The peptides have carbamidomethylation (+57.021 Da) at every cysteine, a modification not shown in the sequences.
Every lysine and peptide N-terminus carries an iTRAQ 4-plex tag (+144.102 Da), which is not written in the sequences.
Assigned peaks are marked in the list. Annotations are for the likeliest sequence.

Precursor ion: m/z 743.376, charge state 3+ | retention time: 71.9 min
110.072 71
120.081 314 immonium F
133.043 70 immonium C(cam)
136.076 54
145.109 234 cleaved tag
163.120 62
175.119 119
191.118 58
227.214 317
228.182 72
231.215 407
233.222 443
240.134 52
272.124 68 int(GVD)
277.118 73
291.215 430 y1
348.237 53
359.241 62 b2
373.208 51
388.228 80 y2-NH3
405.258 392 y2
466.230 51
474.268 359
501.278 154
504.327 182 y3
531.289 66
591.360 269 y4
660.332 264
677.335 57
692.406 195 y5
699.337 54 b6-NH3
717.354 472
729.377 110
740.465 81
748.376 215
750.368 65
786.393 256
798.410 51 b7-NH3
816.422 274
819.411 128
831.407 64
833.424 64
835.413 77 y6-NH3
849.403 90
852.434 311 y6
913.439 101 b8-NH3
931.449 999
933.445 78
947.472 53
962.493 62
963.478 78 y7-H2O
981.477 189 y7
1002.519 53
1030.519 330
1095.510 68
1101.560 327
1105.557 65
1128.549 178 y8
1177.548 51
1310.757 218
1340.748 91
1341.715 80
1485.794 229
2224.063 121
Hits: {"LTNGEGVDVAFECTSVNK": "almost certain"}
Theoretical neutral mass: 2227.1034 Da; Explained intensity: 31%; Backbone bonds with an ion: 9 of 17; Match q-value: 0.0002; Species: Neisseria gonorrhoeae; Stretches of unproven order: L1-T2, N3-A10

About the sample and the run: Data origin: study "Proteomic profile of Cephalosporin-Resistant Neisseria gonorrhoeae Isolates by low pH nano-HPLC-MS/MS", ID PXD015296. The specimen is from Neisseria gonorrhoeae. The study compares the whole-cell proteomes of three extended-spectrum cephalosporin-resistant Neisseria gonorrhoeae clinical isolates with the susceptible reference strain ATCC 49226 to explore resistance mechanisms. All four strains were labelled with iTRAQ 4plex, mixed, and fractionated by high-pH reversed-phase chromatography before low-pH nano-LC-MS/MS. Recorded for this sample: material: cells; medium: GC agar; time: 20 h growth; extract: whole-cell lysate, tryptic peptides; itraq channels: reference strain ATCC 49226 (114) and three cephalosporin-resistant clinical isolates (115, 116, 117). Proteolytic enzyme: trypsin. Mass spectrometer used: Q Exactive.